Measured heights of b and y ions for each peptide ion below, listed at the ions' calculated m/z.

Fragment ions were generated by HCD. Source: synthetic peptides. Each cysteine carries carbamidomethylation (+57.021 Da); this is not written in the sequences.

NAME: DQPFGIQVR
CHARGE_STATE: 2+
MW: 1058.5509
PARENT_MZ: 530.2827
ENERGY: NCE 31
#, Peak m/z, I [%], Annotation
1, 175.119, 6, y1+
2, 244.093, 25, b2+
3, 274.187, 2, y2+
4, 341.146, 1, b3+
5, 402.246, 7, y3+
6, 408.740, 53, y7++
7, 515.330, 5, y4+
8, 572.352, 35, y5+
9, 719.420, 24, y6+
10, 816.473, 100, y7+
//

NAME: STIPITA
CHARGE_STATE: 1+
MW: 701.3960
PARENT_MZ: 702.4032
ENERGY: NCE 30
#, Peak m/z, I [%], Annotation
1, 189.087, 2, b2+
2, 191.103, 6, y2+
3, 302.171, 2, b3+
4, 399.224, 7, b4+
5, 401.239, 100, y4+
6, 512.308, 2, b5+
7, 514.324, 4, y5+
8, 613.356, 3, b6+
//

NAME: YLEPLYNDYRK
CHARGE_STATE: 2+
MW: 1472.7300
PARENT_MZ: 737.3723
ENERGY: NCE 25
#, Peak m/z, I [%], Annotation
1, 147.113, 2, y1+
2, 277.155, 62, b2+
3, 406.197, 27, b3+
4, 429.709, 1, y6++
5, 466.277, 15, y3+
6, 503.250, 2, b4+
7, 534.777, 100, y8++
8, 581.304, 4, y4+
9, 599.299, 39, y9++
10, 616.334, 3, b5+
11, 655.841, 8, y10++
12, 695.347, 12, y5+
13, 779.397, 4, b6+
14, 858.410, 16, y6+
15, 971.495, 5, y7+
16, 1008.467, 3, b8+
17, 1068.547, 99, y8+
18, 1197.590, 21, y9+
19, 1310.674, 1, y10+
20, 1327.632, 1, b10+
//

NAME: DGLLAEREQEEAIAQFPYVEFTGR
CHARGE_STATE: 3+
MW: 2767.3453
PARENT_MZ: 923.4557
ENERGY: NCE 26
#, Peak m/z, I [%], Annotation
1, 175.119, 3, y1+
2, 232.140, 3, y2+
3, 286.140, 8, b3+
4, 333.188, 2, y3+
5, 399.224, 5, b4+
6, 470.261, 2, b5+
7, 480.257, 3, y4+
8, 484.745, 25, y8++
9, 558.280, 17, y9++
10, 571.278, 7, b10++
11, 609.299, 8, y5+
12, 622.309, 3, y10++
13, 635.799, 36, b11++
14, 657.828, 2, y11++
15, 671.318, 69, b12++
16, 708.367, 7, y6+
17, 714.370, 3, y12++
18, 727.860, 22, b13++
19, 763.378, 19, b14++
20, 827.408, 7, b15++
21, 871.431, 7, y7+
22, 884.447, 3, b8+
23, 900.942, 29, b16++
24, 968.484, 100, y8+
25, 1012.506, 7, b9+
26, 1115.552, 29, y9+
27, 1141.548, 3, b10+
28, 1218.589, 7, b21++
29, 1243.611, 15, y10+
30, 1270.591, 5, b11+
31, 1314.648, 10, y11+
32, 1341.628, 14, b12+
33, 1454.712, 3, b13+
34, 1525.749, 2, b14+
//

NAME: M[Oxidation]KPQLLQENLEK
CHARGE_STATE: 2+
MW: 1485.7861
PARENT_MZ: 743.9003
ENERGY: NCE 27
#, Peak m/z, I [%], Annotation
1, 147.113, 6, y1+
2, 276.138, 48, b2+
3, 389.239, 2, y3+
4, 501.249, 2, b4+
5, 503.282, 6, y4+
6, 549.784, 3, b9++
7, 606.335, 36, y10++
8, 614.333, 4, b5+
9, 632.325, 5, y5+
10, 670.383, 4, y11++
11, 727.417, 4, b6+
12, 760.384, 9, y6+
13, 855.476, 2, b7+
14, 873.468, 11, y7+
15, 984.518, 3, b8+
16, 986.552, 8, y8+
17, 1098.561, 3, b9+
18, 1114.610, 3, y9+
19, 1211.663, 100, y10+
20, 1340.688, 3, b11+
//